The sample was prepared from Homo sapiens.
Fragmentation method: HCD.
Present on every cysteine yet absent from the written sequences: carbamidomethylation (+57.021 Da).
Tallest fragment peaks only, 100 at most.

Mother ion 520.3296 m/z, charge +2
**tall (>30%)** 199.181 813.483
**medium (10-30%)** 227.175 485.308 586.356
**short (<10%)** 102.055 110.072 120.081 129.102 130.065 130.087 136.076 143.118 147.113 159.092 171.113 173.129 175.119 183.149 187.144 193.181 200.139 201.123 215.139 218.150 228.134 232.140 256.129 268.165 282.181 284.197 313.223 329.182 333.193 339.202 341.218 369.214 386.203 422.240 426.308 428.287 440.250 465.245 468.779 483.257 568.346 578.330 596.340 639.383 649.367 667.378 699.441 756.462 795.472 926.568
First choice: LIGGITGPIAK (firm)
PTMs: none | Molecular formula: C48H86N12O13 | Monoisotopic mass: 1038.6437 Da | Order not fixed by the main ion series: P8-I9
Annotation: y1-18 = 129.102; y1-17 = 130.087; int IG-28 = 143.118; y1 = 147.113; int IG = 171.113; int IT-28 = 187.144; a2 = 199.181; y2-18 = 200.139; y2-17 = 201.123; int IT = 215.139; y2 = 218.150; b2 = 227.175; int IGG = 228.134; int TGP = 256.129; int GPI = 268.165; int PIA = 282.181; b3 = 284.197; y3-18 = 313.223; int GGIT = 329.182; int GPIA = 339.202; b4 = 341.218; int ITGP = 369.214; y4 = 428.287; y5 = 485.308; y6-18 = 568.346; y6 = 586.356; y7 = 699.441; y8 = 756.462; y9-18 = 795.472; y9 = 813.483; y10 = 926.568